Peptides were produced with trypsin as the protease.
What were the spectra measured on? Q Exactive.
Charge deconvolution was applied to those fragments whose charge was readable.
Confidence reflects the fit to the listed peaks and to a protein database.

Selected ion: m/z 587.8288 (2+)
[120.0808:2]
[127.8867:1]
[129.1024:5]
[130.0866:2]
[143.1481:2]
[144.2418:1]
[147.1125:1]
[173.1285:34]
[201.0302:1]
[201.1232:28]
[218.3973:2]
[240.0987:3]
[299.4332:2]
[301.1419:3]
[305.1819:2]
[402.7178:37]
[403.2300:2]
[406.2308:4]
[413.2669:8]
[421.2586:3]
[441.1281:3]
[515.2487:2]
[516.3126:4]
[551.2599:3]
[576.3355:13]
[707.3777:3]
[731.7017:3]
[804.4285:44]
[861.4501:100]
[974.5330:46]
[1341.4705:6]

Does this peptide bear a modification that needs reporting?
The answer is no.

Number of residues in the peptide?
It contains 12 residues.

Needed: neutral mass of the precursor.
1173.643 Da, which is the difference m/z − 1.00728 multiplied by 2.

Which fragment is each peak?
147.1125 [y1+ +K], 305.1819 [y3+ +SA], 406.2308 [y4+ +T], 576.3355 [y6+ +GL], 707.3777 [y7+ +M], 804.4285 [y8+ +P], 402.7178 [y8++], 861.4501 [y9+ +G], 974.5330 [y10+ +L], 201.1232 [b2+ +SL], 129.1024 [y1-H2O+], 130.0866 [y1-NH3+], 173.1285 [a2+]

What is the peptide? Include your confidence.
SLLGPMGLTSAK
How sure: confident

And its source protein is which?
Protein ILITYHIA (ILA, F4I893), residues 815 to 826 (other genes whose proteins hold it: 4).

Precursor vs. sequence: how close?
The calculated m/z comes out at 587.8286, for an error of +0.3 ppm.